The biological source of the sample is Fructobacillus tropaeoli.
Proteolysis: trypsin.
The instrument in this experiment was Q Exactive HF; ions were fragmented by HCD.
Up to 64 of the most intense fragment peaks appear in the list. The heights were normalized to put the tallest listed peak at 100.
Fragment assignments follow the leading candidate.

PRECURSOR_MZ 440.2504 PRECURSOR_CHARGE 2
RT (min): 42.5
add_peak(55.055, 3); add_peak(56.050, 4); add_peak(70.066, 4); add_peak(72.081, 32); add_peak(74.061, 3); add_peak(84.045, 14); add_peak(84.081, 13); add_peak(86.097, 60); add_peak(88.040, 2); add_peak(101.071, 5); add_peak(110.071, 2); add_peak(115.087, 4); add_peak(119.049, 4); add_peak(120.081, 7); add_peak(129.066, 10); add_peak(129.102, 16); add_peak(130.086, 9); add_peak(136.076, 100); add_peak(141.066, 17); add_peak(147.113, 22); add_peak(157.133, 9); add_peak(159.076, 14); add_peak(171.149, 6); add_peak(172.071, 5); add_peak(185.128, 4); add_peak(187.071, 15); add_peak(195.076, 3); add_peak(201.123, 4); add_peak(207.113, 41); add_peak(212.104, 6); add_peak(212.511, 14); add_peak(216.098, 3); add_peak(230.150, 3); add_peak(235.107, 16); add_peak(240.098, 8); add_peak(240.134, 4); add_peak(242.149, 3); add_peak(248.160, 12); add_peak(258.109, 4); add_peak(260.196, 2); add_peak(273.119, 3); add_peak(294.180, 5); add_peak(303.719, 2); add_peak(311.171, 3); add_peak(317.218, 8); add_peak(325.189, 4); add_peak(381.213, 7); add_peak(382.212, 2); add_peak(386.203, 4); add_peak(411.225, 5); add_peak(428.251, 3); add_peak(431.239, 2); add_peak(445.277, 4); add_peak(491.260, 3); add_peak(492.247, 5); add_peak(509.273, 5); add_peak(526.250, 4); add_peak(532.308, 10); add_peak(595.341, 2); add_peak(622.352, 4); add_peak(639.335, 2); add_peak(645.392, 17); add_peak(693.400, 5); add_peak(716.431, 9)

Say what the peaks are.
{"147.113": "y1+", "260.196": "y2+", "317.218": "y3+", "445.277": "y4+", "532.308": "y5+", "645.392": "y6+", "716.431": "y7+", "235.107": "b2+", "129.102": "y1-H2O+", "130.086": "y1-NH3+", "428.251": "y4-NH3+", "207.113": "a2+", "157.133": "int AL-CO", "185.128": "int AL", "201.123": "int LS", "216.098": "int SQ", "273.119": "int SQG", "386.203": "int LSQG", "84.045": "Imm-Q-NH3", "84.081": "Imm-K-NH3", "86.097": "Imm-L/I", "101.071": "Imm-Q", "136.076": "Imm-Y"}

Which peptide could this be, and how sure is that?
YALSQGLK
P(correct): 99%

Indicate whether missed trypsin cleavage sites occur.
Zero missed sites.

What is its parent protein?
UspA family (UspA) (FTRO_0041420, A0A3F3HB29), residues 83 to 90.

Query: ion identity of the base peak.
mz=136.076; ion=Imm-Y; description=the immonium ion of tyrosine

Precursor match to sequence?
Calculation gives m/z 440.2504, hence an error of +0.1 ppm.